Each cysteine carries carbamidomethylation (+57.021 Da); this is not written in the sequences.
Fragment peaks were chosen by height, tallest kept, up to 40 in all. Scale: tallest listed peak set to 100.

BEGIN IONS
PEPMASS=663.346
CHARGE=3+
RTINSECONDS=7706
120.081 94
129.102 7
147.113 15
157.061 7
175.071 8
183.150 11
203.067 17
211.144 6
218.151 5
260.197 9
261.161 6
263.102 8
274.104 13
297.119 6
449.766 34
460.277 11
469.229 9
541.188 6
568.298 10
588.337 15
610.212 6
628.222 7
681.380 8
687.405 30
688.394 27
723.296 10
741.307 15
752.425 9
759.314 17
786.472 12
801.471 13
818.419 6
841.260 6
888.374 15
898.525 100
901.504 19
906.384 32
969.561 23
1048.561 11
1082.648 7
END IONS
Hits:
#1 EGQDESIFLAPLEEVLAK (0.90)
Intensity explained: 70% | Cleavages seen: 8 of 17 | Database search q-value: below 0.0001 | Observed mass: 1987.016 Da
Assigned peaks:
y1: 147.113
y2: 218.151
y6: 688.394
y7: 801.471
y8: 898.525
y8++: 449.766
y9: 969.561
y10: 1082.648
b7: 759.314
b8: 906.384
y1-H2O: 129.102
b3-H2O: 297.119
b5-H2O: 541.188
b6-H2O: 628.222
b7-H2O: 741.307
b8-H2O: 888.374
PL-CO internal: 183.150
PL internal: 211.144
IF internal: 261.161
PLEE internal: 469.229
PLEEV internal: 568.298
PLEEVL internal: 681.380
Imm-F: 120.081

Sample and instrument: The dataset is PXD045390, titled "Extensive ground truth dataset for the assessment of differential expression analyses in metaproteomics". Protease used: trypsin. The spectra come from Orbitrap Exploris 480, and fragmentation was by HCD.